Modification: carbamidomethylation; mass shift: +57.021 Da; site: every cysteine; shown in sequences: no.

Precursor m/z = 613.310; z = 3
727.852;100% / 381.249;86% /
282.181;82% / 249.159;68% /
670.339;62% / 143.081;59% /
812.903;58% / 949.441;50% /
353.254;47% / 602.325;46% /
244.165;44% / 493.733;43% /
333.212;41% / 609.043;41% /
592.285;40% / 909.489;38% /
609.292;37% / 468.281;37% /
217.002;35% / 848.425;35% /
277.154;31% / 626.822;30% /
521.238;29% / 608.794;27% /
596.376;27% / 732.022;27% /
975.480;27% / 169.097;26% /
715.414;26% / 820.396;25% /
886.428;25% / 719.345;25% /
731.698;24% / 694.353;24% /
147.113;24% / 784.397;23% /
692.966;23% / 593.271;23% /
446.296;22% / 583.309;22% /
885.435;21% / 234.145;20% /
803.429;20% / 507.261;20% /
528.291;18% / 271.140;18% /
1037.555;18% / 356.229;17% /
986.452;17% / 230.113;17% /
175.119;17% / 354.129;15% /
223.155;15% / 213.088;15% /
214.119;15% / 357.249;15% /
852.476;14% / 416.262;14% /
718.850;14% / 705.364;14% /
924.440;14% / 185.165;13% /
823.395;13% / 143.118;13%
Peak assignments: 175.119 y1+ +R, 416.262 y3+ +LQ, 602.325 y5+ +GE, 715.414 y6+ +L, 852.476 y7+ +H, 909.489 y8+ +G, 1037.555 y9+ +Q, 583.309 y11++ +GA, 626.822 y12++ +S, 670.339 y13++ +S, 727.852 y14++ +D, 784.397 y15++ +L, 812.903 y16++ +G, 848.425 y17++ +A, 143.081 b2+ +AA, 214.119 b3+ +A, 271.140 b4+ +G, 986.452 b12+, 718.850 y14-H2O++, 719.345 y14-NH3++, 823.395 b18-H2O++
Putative peptide: AAAGLDSSGAQGHLGELQR
ID confidence: 99%
Lower-ranked matches: none
Modifications: none
Formula: C75H124N26O28
Calculated monoisotopic mass: 1836.9078 Da
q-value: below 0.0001
Measured neutral mass: 1836.908 Da
Order not fixed by the main ion series: G9-A10, G15-E16, L17-Q18

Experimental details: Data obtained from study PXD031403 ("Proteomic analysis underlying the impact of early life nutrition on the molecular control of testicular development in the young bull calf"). Biological source: Bos taurus. Sample conditions: material: testes parenchyma. Digestion enzyme: trypsin. Acquisition: HCD on Q Exactive.